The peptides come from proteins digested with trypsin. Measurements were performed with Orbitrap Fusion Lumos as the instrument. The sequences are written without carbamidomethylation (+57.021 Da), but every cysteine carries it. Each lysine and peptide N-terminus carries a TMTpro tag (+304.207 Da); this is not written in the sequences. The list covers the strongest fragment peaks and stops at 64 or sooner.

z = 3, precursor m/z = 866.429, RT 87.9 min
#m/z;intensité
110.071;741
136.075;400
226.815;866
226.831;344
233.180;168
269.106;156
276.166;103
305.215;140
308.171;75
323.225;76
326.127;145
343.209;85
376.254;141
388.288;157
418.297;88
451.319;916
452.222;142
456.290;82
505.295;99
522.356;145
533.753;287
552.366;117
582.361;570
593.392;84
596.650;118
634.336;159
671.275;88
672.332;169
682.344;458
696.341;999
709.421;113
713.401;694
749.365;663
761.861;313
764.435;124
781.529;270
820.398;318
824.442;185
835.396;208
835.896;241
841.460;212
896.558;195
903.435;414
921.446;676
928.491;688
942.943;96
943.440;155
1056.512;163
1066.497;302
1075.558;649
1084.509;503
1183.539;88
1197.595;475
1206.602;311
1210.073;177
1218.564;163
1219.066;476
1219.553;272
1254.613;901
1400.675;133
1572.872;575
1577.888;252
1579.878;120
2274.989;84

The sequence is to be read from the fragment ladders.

For precursor m/z 866.429 and charge 3+: neutral mass 2596.265 Da.

y ions, from the C-terminus, starting at water plus a proton (19.018):
y1 451.319: +432.301 = K(+304.21)
y2 582.361: +131.042 = M
y3 713.401: +131.040 = M
y4 841.460: +128.059 = Q
y5 928.491: +87.031 = S
y6 1075.558: +147.067 = F
y7 1206.602: +131.044 = M
y9 1400.675: +194.073 = a gap that could be G + H
What remains between the final y ion and the whole peptide (MH+)? 1196.60 = residues not identified by this step

b ions, from the N-terminus, starting at a proton (1.007):
b1 376.254: +375.247 = A with the terminal +304.21
b2 505.295: +129.041 = E
b3 634.336: +129.041 = E
b4 749.365: +115.029 = D
b5 820.398: +71.033 = A
b6 921.446: +101.048 = T
b7 1084.509: +163.063 = Y
b8 1197.595: +113.086 = L/I
b9 1254.613: +57.018 = G

From b 1254.613, y 1206.602 and the neutral mass: 137.06 = H

The spectrum matches AEEDATYLGHMFSQMMK, whose calculated mass is 2596.262 Da. The mass differences alone cannot distinguish L from I.

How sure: 0.99
Peak labels: y1 at 451.319, y2 at 582.361, y3 at 713.401, y4 at 841.460, y5 at 928.491, y6 at 1075.558, y7 at 1206.602, y8 2+ at 672.332, y9 at 1400.675, b1 at 376.254, b2 at 505.295, b3 at 634.336, b4 at 749.365, b5 at 820.398, b6 at 921.446, b7 at 1084.509, b8 at 1197.595, b9 at 1254.613, b10 2+ at 696.341, b11 2+ at 761.861, b12 2+ at 835.396, b14 2+ at 942.943, b6-H2O at 903.435, b7-H2O at 1066.497, a7 at 1056.512, int. HM at 269.106, int. LGH at 308.171, int. GHM at 326.127, Imm-H at 110.071, Imm-Y at 136.075, cleaved tag at 305.215, b12 2+ M+1 at 835.896, b14 2+ M+1 at 943.440